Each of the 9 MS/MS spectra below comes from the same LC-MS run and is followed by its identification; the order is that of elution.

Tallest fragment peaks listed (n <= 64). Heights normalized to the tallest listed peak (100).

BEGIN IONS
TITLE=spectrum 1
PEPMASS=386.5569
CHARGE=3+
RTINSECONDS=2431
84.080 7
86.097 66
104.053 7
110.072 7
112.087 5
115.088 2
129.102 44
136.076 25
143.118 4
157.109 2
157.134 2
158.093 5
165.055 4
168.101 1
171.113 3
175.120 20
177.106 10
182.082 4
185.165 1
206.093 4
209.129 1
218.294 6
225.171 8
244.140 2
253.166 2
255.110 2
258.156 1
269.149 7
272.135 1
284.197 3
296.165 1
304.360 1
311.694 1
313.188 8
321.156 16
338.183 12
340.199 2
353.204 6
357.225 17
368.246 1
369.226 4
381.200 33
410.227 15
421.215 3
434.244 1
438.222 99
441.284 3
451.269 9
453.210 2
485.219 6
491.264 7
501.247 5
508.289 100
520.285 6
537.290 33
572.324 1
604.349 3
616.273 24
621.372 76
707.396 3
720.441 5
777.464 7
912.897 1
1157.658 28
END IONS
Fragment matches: 175.120 -> y1 +R, 338.183 -> y2 +Y, 451.269 -> y3 +L, 508.289 -> y4 +G, 621.372 -> y5 +L, 720.441 -> y6 +V, 777.464 -> y7 +G, 244.140 -> b2 +RS, 381.200 -> b3 +H, 438.222 -> b4 +G, 537.290 -> b5 +V, 269.149 -> b5++, 707.396 -> b7 +LG, 157.109 -> y1-H2O, 158.093 -> y1-NH3, 321.156 -> y2-NH3, 434.244 -> y3-NH3, 491.264 -> y4-NH3, 604.349 -> y5-NH3, 353.204 -> a3, 410.227 -> a4, 1157.658 -> prec, 143.118 -> LG-CO internal, 171.113 -> LG internal, 284.197 -> LGL internal, 86.097 -> immonium L/I, 110.072 -> immonium H, 112.087 -> immonium R-NH3, 136.076 -> immonium Y
Best candidate: RSHGVLGLYR
How sure: firm
Alternative assignments: none

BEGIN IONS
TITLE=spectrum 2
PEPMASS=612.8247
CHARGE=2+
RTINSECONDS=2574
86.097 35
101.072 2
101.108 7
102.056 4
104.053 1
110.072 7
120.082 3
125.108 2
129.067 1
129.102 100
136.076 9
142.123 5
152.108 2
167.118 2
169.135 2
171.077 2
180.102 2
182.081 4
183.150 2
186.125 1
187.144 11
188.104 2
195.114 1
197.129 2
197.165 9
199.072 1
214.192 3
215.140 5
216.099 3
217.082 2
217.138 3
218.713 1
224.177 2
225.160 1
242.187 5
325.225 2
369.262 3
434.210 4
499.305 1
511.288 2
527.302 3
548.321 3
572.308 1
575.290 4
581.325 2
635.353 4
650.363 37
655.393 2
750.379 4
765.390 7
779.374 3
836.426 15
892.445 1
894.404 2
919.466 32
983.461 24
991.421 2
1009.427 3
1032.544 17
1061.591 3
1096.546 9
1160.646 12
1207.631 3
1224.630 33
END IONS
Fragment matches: 182.081 -> y1 +Y, 650.363 -> y5, 765.390 -> y6 +D, 836.426 -> y7 +A, 983.461 -> y8 +M(+15.99), 1096.546 -> y9 +I, 242.187 -> b2 +KI, 575.290 -> b5 +M(+15.99)AD, 919.466 -> y8-CH4SO, 1032.544 -> y9-CH4SO, 224.177 -> b2-H2O, 225.160 -> b2-NH3, 325.225 -> b3-CH4SO, 511.288 -> b5-CH4SO, 101.108 -> a1, 214.192 -> a2, 86.097 -> immonium L/I, 101.072 -> immonium Q, 104.053 -> immonium M, 136.076 -> immonium Y
Best candidate: KIM(+15.99)ADIRAQY
How sure: firm
Alternative assignments: none

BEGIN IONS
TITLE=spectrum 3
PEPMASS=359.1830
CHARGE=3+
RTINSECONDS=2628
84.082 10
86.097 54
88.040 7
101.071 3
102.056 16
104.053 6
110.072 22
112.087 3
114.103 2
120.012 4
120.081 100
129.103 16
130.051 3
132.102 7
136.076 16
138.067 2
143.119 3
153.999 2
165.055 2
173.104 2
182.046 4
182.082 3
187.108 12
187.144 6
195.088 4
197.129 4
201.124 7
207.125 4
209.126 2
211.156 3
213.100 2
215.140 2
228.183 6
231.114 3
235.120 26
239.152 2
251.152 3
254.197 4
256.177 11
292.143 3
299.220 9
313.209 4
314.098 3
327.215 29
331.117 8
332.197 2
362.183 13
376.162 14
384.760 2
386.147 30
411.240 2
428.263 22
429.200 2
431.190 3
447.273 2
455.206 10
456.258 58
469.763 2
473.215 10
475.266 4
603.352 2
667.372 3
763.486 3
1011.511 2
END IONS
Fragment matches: 182.082 -> y1 +Y, 376.162 -> y3 +HG, 473.215 -> y4 +P, 256.177 -> b2 +RV, 327.215 -> b3 +A, 456.258 -> b4 +E, 455.206 -> y4-H2O, 239.152 -> b2-NH3, 228.183 -> a2, 299.220 -> a3, 428.263 -> a4, 195.088 -> HG internal, 207.125 -> PH-CO internal, 235.120 -> PH internal, 292.143 -> PHG internal, 102.056 -> immonium E, 110.072 -> immonium H, 112.087 -> immonium R-NH3, 120.081 -> immonium F, 136.076 -> immonium Y
Best candidate: RVAEFPHGY
How sure: firm
Alternative assignments: none

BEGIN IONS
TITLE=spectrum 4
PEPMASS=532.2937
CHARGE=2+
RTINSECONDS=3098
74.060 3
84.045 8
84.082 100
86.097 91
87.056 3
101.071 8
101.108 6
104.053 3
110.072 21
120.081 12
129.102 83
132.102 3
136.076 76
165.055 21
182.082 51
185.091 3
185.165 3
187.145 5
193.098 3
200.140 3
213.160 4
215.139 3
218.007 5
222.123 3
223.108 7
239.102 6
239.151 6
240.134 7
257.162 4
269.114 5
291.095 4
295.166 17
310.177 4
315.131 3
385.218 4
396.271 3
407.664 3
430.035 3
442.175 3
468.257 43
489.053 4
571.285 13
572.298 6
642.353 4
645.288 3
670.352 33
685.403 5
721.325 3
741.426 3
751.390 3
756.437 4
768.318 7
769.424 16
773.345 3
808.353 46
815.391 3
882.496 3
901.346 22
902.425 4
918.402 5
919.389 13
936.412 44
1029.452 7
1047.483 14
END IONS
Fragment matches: 182.082 -> y1 +Y, 295.166 -> y2 +L, 257.162 -> b2 +KQ, 571.285 -> b5 +DAQ, 670.352 -> b6 +V, 769.424 -> b7 +V, 385.218 -> b7++, 239.151 -> b2-H2O, 240.134 -> b2-NH3, 101.108 -> a1, 741.426 -> a7, 315.131 -> QDA internal, 84.045 -> immonium Q-NH3, 84.082 -> immonium K-NH3, 86.097 -> immonium L/I, 101.071 -> immonium Q, 136.076 -> immonium Y
Best candidate: KQDAQVVLY
How sure: firm
Alternative assignments: none

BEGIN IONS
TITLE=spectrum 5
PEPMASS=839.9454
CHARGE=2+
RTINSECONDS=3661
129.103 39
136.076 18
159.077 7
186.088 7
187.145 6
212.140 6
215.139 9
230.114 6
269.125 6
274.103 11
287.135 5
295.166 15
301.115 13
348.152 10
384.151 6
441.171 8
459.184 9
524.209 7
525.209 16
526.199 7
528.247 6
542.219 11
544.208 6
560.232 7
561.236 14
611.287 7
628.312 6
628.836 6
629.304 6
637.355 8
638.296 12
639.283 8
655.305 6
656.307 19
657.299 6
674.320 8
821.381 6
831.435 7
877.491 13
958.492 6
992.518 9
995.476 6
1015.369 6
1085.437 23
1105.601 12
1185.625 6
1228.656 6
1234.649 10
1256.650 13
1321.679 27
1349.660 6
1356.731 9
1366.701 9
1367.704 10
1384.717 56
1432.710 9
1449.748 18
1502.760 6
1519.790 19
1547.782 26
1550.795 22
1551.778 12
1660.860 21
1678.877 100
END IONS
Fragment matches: 295.166 -> y2 +YL, 877.491 -> y7, 992.518 -> y8 +D, 1105.601 -> y9 +L, 1234.649 -> y10 +E, 1321.679 -> y11 +S, 1449.748 -> y12 +Q, 1550.795 -> y13 +T, 958.492 -> b8, 1185.625 -> b10 +IN, 1256.650 -> b11 +A, 628.836 -> b11++, 1384.717 -> b12 +Q, 1547.782 -> b13 +Y, 1432.710 -> y12-NH3, 212.140 -> b2-H2O, 1366.701 -> b12-H2O, 1367.704 -> b12-NH3, 1356.731 -> a12, 1519.790 -> a13, 831.435 -> prec-NH3++, 1678.877 -> prec, 136.076 -> immonium Y
Best candidate: KTQSELDRINAQYL
How sure: firm
Alternative assignments: none

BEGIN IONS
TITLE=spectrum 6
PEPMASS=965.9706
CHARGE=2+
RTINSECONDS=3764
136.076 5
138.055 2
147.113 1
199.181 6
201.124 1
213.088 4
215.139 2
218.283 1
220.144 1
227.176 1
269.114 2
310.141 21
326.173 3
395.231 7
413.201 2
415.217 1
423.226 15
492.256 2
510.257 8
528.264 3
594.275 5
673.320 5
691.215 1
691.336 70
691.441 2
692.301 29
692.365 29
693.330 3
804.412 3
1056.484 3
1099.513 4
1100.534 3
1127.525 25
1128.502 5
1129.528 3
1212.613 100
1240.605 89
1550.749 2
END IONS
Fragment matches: 269.114 -> y2 +SY, 594.275 -> y5 +PDL, 691.336 -> y6 +P, 804.412 -> y7 +L, 1056.484 -> b11, 1127.525 -> b12 +A, 1240.605 -> b13 +L, 673.320 -> y6-H2O, 1212.613 -> a13, 201.124 -> LS internal, 213.088 -> PD internal, 310.141 -> PPD internal, 326.173 -> PDL internal, 413.201 -> PDLS internal, 423.226 -> LPPD internal, 510.257 -> PPDLS internal, 136.076 -> immonium Y
Best candidate: NSEAARAANNGALPPDLSY
How sure: good
Alternative assignments: none

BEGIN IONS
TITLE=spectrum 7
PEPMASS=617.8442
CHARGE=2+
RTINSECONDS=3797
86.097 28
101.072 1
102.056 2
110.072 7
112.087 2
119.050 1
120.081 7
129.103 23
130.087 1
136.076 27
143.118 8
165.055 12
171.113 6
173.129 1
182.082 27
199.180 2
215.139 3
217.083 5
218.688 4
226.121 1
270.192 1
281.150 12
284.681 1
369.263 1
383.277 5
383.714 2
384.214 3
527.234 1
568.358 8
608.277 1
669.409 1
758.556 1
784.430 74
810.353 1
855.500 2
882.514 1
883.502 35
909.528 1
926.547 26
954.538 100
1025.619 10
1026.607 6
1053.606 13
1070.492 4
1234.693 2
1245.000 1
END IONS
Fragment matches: 182.082 -> y1 +Y, 281.150 -> y2 +V, 270.192 -> b2 +RL, 383.277 -> b3 +L, 568.358 -> b5 +GQ, 284.681 -> b5++, 669.409 -> b6 +T, 784.430 -> b7 +D, 883.502 -> b8 +V, 954.538 -> b9 +A, 1053.606 -> b10 +V, 383.714 -> b7-H2O++, 855.500 -> a8, 926.547 -> a9, 143.118 -> LG-CO internal, 171.113 -> LG internal, 217.083 -> TD internal, 86.097 -> immonium L/I, 101.072 -> immonium Q, 112.087 -> immonium R-NH3, 136.076 -> immonium Y
Best candidate: RLLGQTDVAVY
How sure: firm
Alternative assignments: none

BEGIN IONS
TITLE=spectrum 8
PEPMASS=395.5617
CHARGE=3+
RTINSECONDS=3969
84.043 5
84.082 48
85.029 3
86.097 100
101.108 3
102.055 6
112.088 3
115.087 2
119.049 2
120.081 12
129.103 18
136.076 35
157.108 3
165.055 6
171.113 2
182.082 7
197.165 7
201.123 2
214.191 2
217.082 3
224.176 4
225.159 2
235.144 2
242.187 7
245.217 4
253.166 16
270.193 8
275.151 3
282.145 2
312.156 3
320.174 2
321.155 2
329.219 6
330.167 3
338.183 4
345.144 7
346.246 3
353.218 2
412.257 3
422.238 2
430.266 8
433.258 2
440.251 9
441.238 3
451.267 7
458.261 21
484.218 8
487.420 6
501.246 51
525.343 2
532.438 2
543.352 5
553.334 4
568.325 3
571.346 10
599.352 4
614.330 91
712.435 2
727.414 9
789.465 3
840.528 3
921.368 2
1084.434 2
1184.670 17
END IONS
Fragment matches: 182.082 -> y1 +Y, 345.144 -> y2 +Y, 501.246 -> y3 +R, 614.330 -> y4 +L, 727.414 -> y5 +L, 242.187 -> b2 +KL, 329.219 -> b3 +S, 458.261 -> b4 +E, 571.346 -> b5 +L, 840.528 -> b7 +LR, 484.218 -> y3-NH3, 224.176 -> b2-H2O, 225.159 -> b2-NH3, 440.251 -> b4-H2O, 441.238 -> b4-NH3, 553.334 -> b5-H2O, 412.257 -> b7-NH3++, 101.108 -> a1, 214.191 -> a2, 430.266 -> a4, 543.352 -> a5, 1184.670 -> prec, 201.123 -> LS internal, 217.082 -> SE internal, 270.193 -> LR internal, 312.156 -> LSE-H2O internal, 320.174 -> RY internal, 330.167 -> LSE internal, 433.258 -> LRY internal, 84.043 -> immonium E-H2O, 84.082 -> immonium K-NH3, 86.097 -> immonium L/I, 102.055 -> immonium E, 112.088 -> immonium R-NH3, 136.076 -> immonium Y
Best candidate: KLSELLRYY
How sure: firm
Alternative assignments: none

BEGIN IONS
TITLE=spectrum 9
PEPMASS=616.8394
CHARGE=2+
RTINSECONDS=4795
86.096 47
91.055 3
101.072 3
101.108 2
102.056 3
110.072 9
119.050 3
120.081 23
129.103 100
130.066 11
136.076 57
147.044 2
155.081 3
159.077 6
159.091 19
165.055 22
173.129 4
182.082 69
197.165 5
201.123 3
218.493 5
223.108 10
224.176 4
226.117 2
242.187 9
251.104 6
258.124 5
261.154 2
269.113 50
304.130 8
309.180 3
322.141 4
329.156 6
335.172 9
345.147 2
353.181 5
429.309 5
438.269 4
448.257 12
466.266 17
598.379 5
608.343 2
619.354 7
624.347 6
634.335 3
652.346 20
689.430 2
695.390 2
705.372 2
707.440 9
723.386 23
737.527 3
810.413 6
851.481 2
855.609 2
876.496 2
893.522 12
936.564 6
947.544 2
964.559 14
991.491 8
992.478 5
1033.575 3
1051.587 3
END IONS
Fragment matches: 182.082 -> y1 +Y, 269.113 -> y2 +S, 991.491 -> y9, 242.187 -> b2 +KL, 707.440 -> b7, 893.522 -> b8 +W, 964.559 -> b9 +A, 1051.587 -> b10 +S, 251.104 -> y2-H2O, 322.141 -> y3-H2O, 224.176 -> b2-H2O, 689.430 -> b7-H2O, 876.496 -> b8-NH3, 438.269 -> b8-H2O++, 947.544 -> b9-NH3, 1033.575 -> b10-H2O, 101.108 -> a1, 936.564 -> a9, 155.081 -> PG internal, 159.077 -> AS internal, 258.124 -> WA internal, 353.181 -> PGPT internal, 466.266 -> PGPTL internal, 652.346 -> PGPTLW internal, 86.096 -> immonium L/I, 136.076 -> immonium Y, 159.091 -> immonium W
Best candidate: KLPGPTLWASY
How sure: firm
Alternative assignments: none

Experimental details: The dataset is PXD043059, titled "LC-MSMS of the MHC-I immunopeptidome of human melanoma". Species sampled: Homo sapiens. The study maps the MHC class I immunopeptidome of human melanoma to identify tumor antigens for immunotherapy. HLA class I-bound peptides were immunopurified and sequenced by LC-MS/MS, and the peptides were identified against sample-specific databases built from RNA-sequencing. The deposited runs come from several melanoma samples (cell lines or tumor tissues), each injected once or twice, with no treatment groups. Conditions of this sample: extract: MHC class I immunoprecipitated peptides. No protease step here; the peptides were measured undigested. Instrument for these spectra: orbitrap.